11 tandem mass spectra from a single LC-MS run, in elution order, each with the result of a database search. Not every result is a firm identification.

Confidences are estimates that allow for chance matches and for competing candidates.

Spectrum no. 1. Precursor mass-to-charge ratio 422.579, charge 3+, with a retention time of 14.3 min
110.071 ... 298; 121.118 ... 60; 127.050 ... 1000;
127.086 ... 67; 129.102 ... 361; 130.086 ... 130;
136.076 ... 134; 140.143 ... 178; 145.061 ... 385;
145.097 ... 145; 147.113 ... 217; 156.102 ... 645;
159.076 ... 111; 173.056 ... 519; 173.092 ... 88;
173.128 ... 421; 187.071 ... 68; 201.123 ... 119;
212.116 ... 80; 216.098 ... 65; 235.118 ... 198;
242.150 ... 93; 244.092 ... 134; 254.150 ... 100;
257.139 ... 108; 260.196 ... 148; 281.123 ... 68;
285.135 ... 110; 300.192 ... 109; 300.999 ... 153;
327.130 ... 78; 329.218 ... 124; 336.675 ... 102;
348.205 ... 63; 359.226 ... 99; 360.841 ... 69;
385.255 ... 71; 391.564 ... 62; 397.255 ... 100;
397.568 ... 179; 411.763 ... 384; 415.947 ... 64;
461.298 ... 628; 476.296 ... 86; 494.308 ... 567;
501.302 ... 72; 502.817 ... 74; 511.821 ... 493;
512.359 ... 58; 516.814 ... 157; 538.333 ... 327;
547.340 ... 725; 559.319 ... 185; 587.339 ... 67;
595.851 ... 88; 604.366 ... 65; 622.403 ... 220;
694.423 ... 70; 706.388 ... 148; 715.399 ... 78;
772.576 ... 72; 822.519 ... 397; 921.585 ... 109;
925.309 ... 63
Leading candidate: GDATVK(lac)KPHLK
Probability: 0.80
Alternative assignments: GDATVKK(lac)PHLK [0.10]
The doubt is over which residue is modified.
Assigned peaks, assuming the first:
y9²⁺ 547.340
y7²⁺ 461.298
y4 494.308
b2 173.056
y8²⁺ 511.821
internal TV-CO 173.128
y6 822.519
a2 145.061
y6²⁺ 411.763
y1-H2O 129.102
y9-H2O²⁺ 538.333
imm. H 110.071
y5 622.403
y1 147.113
internal PH 235.118
y2 260.196
internal AT-CO 145.097
b3 244.092
y1-NH3 130.086
internal K(lac)K 329.218
internal TV 201.123
internal DA-CO 159.076
y7 921.585
internal VK(lac) 300.192
y3 397.255
internal AT 173.092
y10-H2O²⁺ 595.851
y4-H2O 476.296
b4-H2O 327.130
y8-H2O²⁺ 502.817
internal DA 187.071
a3 216.098
internal PHL 348.205

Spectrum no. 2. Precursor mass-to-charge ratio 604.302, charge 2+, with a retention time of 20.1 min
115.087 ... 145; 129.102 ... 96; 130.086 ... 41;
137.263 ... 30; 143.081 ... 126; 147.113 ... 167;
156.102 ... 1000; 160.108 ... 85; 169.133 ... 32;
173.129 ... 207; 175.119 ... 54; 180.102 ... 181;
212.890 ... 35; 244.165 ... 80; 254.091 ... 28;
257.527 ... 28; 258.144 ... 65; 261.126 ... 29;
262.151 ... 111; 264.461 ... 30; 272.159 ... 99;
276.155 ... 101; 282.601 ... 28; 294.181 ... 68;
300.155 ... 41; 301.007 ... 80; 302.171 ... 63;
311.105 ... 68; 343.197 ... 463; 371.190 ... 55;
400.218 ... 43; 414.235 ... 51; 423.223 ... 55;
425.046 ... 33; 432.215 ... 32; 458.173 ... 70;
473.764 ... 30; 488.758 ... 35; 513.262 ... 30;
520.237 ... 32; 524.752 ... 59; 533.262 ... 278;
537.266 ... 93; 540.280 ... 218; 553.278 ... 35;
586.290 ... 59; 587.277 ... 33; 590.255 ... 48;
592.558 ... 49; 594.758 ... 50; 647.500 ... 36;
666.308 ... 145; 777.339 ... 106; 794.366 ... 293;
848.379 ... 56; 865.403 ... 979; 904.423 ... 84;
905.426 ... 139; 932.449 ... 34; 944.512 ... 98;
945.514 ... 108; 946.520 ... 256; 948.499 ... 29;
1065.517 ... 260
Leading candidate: AAK(lac)AQENFEK
Probability: 0.90
Alternative assignments: none
Assigned peaks:
y7 865.403
b3 343.197
y6 794.366
y8²⁺ 533.262
y8 1065.517
y1 147.113
y5 666.308
a2 115.087
b2 143.081
y6-NH3 777.339
y2 276.155
internal AK(lac) 272.159
y1-H2O 129.102
y4 537.266
internal AK(lac)-CO 244.165
y2-H2O 258.144
y8-NH3²⁺ 524.752
y7-NH3 848.379
y3 423.223
b4 414.235
internal K(lac)AQ 400.218
y1-NH3 130.086
b8 932.449
y4-NH3 520.237

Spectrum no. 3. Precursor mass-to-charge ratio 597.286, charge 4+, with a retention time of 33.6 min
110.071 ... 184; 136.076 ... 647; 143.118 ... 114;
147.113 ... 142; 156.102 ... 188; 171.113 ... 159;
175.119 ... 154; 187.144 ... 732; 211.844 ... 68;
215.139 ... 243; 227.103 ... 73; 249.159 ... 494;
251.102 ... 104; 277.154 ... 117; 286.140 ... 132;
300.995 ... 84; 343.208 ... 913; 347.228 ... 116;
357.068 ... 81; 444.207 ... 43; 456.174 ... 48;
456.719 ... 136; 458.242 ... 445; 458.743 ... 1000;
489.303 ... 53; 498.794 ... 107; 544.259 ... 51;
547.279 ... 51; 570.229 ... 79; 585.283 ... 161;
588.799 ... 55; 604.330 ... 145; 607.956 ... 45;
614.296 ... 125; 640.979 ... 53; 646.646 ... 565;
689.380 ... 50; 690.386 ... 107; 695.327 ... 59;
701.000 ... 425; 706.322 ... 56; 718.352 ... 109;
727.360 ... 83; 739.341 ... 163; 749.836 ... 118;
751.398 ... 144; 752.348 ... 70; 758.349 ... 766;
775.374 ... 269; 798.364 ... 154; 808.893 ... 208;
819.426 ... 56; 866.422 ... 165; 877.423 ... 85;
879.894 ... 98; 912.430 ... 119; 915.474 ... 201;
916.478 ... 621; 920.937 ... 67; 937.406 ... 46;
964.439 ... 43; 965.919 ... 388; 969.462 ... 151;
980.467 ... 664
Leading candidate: IGDYPSHYNQK(lac)VHGPYDPAR
Probability: 0.75
Alternative assignments: other [0.25]
Assigned peaks:
y3 343.208
y19³⁺ 758.349
imm. Y 136.076
y16³⁺ 646.646
y17³⁺ 701.000
y7 775.374
y13²⁺ 808.893
imm. H 110.071
y18³⁺ 739.341
y14³⁺ 585.283
b2 171.113
y1 175.119
y16²⁺ 969.462
y8²⁺ 456.719
b3 286.140
y15³⁺ 614.296
y8 912.430
a2 143.118
y6 718.352
y14²⁺ 877.423
y12²⁺ 727.360
y15²⁺ 920.937

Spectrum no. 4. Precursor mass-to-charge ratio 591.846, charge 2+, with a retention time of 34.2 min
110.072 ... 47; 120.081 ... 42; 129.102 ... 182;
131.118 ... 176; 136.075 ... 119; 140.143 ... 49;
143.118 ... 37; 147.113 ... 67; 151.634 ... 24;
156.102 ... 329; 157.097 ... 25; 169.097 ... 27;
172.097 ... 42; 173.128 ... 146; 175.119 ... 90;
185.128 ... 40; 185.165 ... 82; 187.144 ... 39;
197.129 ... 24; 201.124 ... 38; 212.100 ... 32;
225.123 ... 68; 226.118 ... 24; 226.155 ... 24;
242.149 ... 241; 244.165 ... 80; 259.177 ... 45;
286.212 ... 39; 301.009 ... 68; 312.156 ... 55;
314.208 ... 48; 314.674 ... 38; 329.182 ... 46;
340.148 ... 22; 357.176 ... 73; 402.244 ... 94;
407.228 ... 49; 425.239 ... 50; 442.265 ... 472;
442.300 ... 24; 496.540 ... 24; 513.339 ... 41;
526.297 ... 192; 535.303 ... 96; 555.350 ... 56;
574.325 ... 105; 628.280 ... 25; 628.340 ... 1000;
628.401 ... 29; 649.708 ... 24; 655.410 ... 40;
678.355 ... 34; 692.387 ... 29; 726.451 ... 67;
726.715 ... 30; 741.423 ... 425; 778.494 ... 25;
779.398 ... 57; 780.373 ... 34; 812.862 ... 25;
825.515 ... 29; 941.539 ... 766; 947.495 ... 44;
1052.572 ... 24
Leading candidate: IQK(lac)LPEGAVR
Probability: 0.90
Alternative assignments: none
Assigned peaks:
y6 628.340
y8 941.539
b3 442.265
y7 741.423
b2 242.149
y9-H2O²⁺ 526.297
y9²⁺ 535.303
y4 402.244
y1 175.119
internal EGAV 357.176
b2-NH3 225.123
b4 555.350
b3-NH3 425.239
internal K(lac)L 314.208
internal QK(lac) 329.182
internal K(lac)L-CO 286.212
y6²⁺ 314.674
y9-NH3 1052.572

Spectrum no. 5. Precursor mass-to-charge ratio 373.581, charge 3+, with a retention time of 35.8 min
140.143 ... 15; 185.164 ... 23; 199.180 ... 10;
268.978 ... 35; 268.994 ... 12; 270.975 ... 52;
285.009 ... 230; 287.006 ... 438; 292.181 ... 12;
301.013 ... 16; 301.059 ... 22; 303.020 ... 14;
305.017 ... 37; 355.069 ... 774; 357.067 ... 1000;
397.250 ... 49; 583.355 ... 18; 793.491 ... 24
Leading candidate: VLIPLHK(lac)VK
Probability: 0.35
Alternative assignments: other [0.65]
Assigned peaks:
y6²⁺ 397.250
y6 793.491
a2 185.164
y4 583.355
y4²⁺ 292.181

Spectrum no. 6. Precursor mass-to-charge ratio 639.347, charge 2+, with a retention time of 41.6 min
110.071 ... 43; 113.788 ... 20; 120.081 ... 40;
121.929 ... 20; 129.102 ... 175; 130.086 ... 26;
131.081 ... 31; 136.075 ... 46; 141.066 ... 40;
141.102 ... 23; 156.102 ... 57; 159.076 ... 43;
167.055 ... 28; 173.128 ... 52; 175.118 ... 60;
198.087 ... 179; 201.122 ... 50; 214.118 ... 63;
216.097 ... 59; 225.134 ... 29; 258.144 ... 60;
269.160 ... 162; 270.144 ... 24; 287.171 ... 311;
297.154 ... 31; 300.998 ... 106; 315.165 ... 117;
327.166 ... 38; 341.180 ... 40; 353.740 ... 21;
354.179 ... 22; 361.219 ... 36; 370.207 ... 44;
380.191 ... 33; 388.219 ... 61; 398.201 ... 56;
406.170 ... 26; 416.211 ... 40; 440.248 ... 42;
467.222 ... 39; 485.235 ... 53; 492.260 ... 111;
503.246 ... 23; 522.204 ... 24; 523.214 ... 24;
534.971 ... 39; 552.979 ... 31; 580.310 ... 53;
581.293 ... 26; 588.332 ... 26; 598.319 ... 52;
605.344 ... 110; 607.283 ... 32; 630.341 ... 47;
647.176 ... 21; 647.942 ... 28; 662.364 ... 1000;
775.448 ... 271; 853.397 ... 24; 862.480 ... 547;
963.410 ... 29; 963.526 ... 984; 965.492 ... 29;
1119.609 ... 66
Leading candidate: GTGVTSIGLMK(cm)R
Probability: 0.75
Alternative assignments: other [0.25]
Assigned peaks:
y5 662.364
y8 963.526
y7 862.480
a4 287.171
y6 775.448
b3-H2O 198.087
b4 315.165
y3 492.260
y4 605.344
y10 1119.609
a5 388.219
internal TGV 258.144
y1 175.118
b3 216.097
b5-H2O 398.201
b6-H2O 485.235
internal VT-CO 173.128
b7-H2O 598.319
internal VT 201.122
parent-H2O²⁺ 630.341
b2 159.076
b5 416.211
b2-H2O 141.066
y2 361.219
b4-H2O 297.154
a2 131.081
b6 503.246

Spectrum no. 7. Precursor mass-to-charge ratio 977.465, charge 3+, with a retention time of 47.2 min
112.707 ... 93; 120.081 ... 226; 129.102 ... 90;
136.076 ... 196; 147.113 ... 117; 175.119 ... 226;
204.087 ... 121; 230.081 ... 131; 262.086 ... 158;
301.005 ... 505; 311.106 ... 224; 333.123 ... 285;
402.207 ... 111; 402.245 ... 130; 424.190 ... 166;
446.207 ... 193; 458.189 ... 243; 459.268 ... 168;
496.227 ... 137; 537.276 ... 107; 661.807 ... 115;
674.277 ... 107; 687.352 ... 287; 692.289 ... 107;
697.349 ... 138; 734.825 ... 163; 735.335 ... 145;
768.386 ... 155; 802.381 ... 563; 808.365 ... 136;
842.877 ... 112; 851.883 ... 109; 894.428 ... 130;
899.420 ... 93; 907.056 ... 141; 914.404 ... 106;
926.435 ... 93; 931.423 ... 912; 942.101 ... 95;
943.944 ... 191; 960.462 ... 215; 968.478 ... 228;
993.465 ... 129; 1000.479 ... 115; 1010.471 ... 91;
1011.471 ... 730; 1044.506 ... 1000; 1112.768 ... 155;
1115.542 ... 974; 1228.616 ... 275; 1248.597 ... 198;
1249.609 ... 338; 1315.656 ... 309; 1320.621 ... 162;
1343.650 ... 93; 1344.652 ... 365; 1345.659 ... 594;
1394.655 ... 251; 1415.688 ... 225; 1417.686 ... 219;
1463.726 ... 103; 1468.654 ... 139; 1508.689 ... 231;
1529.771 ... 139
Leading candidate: ETHIK(hib)ADQ(deam)PSSGEFSLALEDNNGGAVR isolated at M+1
Probability: 0.40
Alternative assignments: other [0.60]
Assigned peaks:
y10 1044.506
y11 1115.542
y9 931.423
b8 M+1 1011.471
y8 802.381
y13 1315.656
y7 687.352
y12 1228.616
internal PSSGE 458.189
imm. F 120.081
y1 175.119
y19²⁺ 960.462
y5 459.268
b12-H2O 1320.621
y4 402.245
b15-NH3²⁺ 842.877
y9-NH3 914.404
b16-NH3²⁺ 899.420
b8 1010.471

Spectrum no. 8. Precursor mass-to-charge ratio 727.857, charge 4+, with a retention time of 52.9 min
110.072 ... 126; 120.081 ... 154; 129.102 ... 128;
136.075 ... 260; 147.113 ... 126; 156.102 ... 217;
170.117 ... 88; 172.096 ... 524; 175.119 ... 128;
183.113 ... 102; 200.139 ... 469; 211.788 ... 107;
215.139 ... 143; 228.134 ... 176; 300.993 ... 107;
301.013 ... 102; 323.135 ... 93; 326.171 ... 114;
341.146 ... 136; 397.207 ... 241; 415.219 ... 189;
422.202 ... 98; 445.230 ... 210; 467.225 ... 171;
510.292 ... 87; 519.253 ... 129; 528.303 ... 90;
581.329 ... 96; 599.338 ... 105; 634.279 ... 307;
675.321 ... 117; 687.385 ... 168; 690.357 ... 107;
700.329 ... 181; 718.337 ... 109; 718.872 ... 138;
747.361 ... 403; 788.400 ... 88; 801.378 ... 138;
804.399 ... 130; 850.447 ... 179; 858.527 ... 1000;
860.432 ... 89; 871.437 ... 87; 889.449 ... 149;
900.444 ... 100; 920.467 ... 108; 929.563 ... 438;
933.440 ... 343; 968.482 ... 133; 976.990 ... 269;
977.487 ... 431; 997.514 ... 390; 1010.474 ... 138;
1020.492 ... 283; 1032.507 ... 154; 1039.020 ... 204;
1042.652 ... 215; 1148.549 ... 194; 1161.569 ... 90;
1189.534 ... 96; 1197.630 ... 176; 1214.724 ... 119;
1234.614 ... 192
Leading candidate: AHHSLELTPGGK(hib)YELSSDVTYNFEK
Probability: 0.30
Alternative assignments: other [0.70]
Assigned peaks:
y15²⁺ 933.440
imm. Y 136.075
b8²⁺ 445.230
y5 700.329
internal HSLE 467.225
imm. F 120.081
b8 889.449
y6 801.378
y17²⁺ 1010.474
b9-H2O 968.482
y4-H2O 519.253
y1-H2O 129.102
imm. H 110.072
y1 147.113
b6 675.321
internal PGGK(hib)YE 718.337
y7 900.444
y10 1189.534
b15²⁺ 860.432
b7 788.400
b8-H2O 871.437

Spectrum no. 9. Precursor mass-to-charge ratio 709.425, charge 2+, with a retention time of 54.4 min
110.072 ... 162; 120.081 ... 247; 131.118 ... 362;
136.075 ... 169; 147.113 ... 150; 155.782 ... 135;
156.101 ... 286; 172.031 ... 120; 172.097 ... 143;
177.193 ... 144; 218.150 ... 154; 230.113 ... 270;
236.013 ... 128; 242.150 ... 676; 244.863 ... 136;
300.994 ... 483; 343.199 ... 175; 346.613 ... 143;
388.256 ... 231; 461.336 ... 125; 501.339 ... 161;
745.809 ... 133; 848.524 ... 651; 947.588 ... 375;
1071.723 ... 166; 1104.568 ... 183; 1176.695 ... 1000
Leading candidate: LQTQVFK(lac)LGLAK
Probability: 0.90
Alternative assignments: none
Assigned peaks:
y10 1176.695
b2 242.150
y7 848.524
y8 947.588
internal QT 230.113
imm. F 120.081
y4 388.256
b3 343.199
y5 501.339
y2 218.150
y1 147.113

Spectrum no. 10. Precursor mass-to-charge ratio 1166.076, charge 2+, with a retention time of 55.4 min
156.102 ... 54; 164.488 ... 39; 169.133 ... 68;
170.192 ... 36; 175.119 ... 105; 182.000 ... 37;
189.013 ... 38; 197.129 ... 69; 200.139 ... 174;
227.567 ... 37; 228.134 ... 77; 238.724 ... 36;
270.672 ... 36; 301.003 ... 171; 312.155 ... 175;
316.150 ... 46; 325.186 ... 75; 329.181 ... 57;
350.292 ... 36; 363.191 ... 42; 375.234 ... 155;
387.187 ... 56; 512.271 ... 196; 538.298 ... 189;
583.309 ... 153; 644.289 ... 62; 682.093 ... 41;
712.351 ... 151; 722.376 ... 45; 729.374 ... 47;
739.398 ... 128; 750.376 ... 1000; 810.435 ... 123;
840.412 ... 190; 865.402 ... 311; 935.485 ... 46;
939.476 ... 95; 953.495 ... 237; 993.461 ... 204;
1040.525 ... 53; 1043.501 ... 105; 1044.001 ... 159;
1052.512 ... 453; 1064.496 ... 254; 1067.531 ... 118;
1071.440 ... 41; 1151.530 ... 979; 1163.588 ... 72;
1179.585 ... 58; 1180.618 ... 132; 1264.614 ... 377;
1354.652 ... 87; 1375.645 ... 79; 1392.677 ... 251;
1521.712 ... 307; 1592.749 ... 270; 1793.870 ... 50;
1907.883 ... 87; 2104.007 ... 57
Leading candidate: NLPVDK(lac)AEQISAQDPDYSIR
Probability: 0.90
Alternative assignments: none
Assigned peaks:
y6 750.376
y10 1151.530
y18²⁺ 1052.512
y11 1264.614
y7 865.402
y13 1521.712
y14 1592.749
y9 1064.496
y12 1392.677
y8 993.461
internal PVDK(lac) 512.271
y4 538.298
internal PVD 312.155
a2 200.139
y18-NH3²⁺ 1044.001
y3 375.234
internal PVDK(lac)A 583.309
internal PVDK(lac)AE 712.351
b10 1180.618
b6 739.398
b7 810.435
b9 1067.531
y18-H2O²⁺ 1043.501
y1 175.119
b8 939.476
y16 1907.883
y12-NH3 1375.645
b2 228.134
b3 325.186
b10-NH3 1163.588
internal PV 197.129
internal PV-CO 169.133
y18 2104.007
internal QIS 329.181
internal DK(lac)A 387.187
internal DK(lac) 316.150
b6-NH3 722.376

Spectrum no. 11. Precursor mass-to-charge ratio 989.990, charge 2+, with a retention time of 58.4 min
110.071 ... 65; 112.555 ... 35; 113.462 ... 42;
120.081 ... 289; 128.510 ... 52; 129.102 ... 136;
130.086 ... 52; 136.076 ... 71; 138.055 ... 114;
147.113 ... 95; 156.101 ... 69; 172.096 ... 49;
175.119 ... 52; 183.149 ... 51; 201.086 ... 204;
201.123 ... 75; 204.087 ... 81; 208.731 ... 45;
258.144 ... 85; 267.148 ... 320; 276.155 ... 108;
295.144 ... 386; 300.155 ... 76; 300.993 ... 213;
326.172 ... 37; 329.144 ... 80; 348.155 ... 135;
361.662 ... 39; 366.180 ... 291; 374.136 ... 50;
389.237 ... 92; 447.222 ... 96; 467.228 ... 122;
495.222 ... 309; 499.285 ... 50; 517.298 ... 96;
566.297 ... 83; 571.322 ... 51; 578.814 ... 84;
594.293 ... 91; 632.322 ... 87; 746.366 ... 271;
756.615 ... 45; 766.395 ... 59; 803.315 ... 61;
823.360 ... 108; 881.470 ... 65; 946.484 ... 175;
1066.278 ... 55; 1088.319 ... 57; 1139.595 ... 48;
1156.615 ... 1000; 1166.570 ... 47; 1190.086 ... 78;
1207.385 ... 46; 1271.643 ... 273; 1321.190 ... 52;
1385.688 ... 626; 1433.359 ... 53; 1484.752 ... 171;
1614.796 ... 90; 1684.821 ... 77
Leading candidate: FFAEVNDPLK(lac)NDQLEK
Probability: 0.90
Alternative assignments: none
Assigned peaks:
y9 1156.615
y11 1385.688
b2 295.144
a2 267.148
b4 495.222
b3 366.180
imm. F 120.081
y10 1271.643
y6 746.366
internal AE 201.086
y7 946.484
y12 1484.752
y1-H2O 129.102
internal FAE 348.155
a4 467.228
y2 276.155
b7 823.360
y4 517.298
internal FAEV 447.222
y1 147.113
y3 389.237
b5 594.293
y5 632.322
y2-H2O 258.144
y9²⁺ 578.814
a5 566.297
internal VND 329.144
y14 1684.821
internal AEV 300.155
y1-NH3 130.086
y4-H2O 499.285
y9-NH3 1139.595
internal DPL 326.172

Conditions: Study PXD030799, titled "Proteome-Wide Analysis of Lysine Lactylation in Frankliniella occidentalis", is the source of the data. The sample material stems from Frankliniella sp. BIOUG14947-G11. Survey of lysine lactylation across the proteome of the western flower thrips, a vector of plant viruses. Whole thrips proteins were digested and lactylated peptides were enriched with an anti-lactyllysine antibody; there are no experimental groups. Recorded for this sample: material: whole insect; extract: anti-lactyllysine immunoaffinity enrichment. The digestion used trypsin. Spectra were recorded on Q Exactive HF using HCD fragmentation.